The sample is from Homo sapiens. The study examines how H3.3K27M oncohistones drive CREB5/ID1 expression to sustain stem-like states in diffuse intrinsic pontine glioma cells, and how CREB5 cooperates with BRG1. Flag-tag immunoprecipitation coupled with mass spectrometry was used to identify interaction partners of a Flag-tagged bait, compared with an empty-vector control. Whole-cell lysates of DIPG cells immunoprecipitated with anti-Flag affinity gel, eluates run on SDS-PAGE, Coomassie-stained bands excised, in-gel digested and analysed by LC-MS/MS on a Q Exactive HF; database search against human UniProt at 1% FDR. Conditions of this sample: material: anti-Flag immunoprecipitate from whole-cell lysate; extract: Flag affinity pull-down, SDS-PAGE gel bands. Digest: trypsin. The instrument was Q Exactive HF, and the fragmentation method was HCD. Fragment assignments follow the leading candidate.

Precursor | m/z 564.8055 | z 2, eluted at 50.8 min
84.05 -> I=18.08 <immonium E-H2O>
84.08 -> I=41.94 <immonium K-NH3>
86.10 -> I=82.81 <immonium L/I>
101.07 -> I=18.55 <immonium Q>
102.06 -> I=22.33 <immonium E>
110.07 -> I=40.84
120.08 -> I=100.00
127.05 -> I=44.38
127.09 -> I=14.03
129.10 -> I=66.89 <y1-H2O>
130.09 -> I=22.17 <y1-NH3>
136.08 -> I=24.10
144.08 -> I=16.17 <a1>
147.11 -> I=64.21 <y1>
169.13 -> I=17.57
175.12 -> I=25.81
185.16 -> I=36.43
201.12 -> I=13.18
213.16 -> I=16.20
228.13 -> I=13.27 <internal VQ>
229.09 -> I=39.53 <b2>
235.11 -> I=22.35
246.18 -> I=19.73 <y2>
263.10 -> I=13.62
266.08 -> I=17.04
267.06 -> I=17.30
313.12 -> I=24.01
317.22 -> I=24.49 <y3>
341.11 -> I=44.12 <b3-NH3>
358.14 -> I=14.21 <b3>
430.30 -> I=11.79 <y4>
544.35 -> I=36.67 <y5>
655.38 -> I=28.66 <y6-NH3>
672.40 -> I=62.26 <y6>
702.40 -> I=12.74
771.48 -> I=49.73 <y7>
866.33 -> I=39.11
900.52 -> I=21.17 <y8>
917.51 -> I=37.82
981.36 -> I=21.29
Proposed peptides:
1. (+57.02)-NGEVQNLAVK | 65%